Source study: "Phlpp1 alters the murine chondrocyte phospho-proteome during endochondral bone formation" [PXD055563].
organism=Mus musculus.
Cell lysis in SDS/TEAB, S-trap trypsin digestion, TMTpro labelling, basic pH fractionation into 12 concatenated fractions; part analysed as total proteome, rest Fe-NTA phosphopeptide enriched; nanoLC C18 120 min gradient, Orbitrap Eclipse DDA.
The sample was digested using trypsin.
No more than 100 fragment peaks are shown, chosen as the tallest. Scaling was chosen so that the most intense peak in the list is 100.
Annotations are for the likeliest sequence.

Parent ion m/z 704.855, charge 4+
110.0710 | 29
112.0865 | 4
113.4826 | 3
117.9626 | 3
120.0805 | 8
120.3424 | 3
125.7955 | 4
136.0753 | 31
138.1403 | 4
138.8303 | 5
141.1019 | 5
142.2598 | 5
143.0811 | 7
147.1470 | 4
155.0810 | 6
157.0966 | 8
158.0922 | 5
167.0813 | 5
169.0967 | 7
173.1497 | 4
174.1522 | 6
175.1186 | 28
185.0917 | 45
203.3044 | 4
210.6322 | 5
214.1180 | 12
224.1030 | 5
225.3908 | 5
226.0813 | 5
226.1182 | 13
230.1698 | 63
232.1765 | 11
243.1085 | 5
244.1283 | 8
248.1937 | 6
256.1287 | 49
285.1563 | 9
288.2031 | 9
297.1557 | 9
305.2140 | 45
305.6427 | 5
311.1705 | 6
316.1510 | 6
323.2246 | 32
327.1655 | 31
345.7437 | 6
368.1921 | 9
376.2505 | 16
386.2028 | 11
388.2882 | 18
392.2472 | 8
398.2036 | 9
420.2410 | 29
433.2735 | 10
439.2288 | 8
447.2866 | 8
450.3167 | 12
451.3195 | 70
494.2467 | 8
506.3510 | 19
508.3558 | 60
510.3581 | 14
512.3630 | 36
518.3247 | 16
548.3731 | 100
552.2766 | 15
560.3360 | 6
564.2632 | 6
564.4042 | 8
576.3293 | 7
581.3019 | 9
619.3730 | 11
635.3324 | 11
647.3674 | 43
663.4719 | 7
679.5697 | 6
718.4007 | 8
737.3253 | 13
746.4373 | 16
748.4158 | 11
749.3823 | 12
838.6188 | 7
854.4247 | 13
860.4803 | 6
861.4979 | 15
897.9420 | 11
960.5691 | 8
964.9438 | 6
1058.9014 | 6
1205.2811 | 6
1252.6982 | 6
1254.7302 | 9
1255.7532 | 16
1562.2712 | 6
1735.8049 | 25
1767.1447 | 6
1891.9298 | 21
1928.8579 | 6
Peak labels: y1 = 451.3195 | y15^2 = 897.9420 | y16 = 1891.9298 | b2 = 185.0917 | b3 = 256.1287 | b4 = 327.1655 | b5 = 398.2036 | y5-H2O = 960.5691 | b2-H2O = 167.0813 | b7-H2O = 552.2766 | a2 = 157.0966 | AAA internal = 214.1180 | AAT-H2O internal = 226.1182 | AAT internal = 244.1283 | AAAA internal = 285.1563 | AAAP internal = 311.1705 | immonium R-NH3 = 112.0865 | intact tag = 305.2140
Match: [Acetyl]-AAAAATAAAAAAPSGGGGGGEEERLEEK[TMTpro]
Certainty: strong, 90%
Other contenders: none found
PTMs: acetylation on the N-terminus and a TMTpro tag on K28
Matched intensity: 26%